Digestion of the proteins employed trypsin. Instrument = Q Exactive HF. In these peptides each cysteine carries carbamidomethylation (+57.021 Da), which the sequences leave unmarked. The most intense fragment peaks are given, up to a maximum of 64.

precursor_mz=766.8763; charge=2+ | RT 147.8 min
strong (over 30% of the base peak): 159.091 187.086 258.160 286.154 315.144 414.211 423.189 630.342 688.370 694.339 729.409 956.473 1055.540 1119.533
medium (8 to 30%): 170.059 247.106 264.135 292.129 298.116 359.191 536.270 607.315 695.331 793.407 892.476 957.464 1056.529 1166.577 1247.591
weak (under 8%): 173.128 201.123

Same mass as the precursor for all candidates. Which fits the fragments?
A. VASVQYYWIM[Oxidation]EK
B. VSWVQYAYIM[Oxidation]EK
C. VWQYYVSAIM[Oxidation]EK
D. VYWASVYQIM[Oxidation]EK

C, that is, VWQYYVSAIM[Oxidation]EK.

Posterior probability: 99%
Fragment ions: W immonium at 159.091, a2 at 258.160, internal QY-CO at 264.135, b2 at 286.154, internal QY at 292.129, internal WQ at 315.144, y3-CH4SO at 359.191, b3 at 414.211, y3 at 423.189, y4 at 536.270, y5 at 607.315, y6-CH4SO at 630.342, y6 at 694.339, y7-CH4SO at 729.409, y7 at 793.407, y8-CH4SO at 892.476, y8 at 956.473, y9-CH4SO at 1055.540, y9 at 1119.533, y10 at 1247.591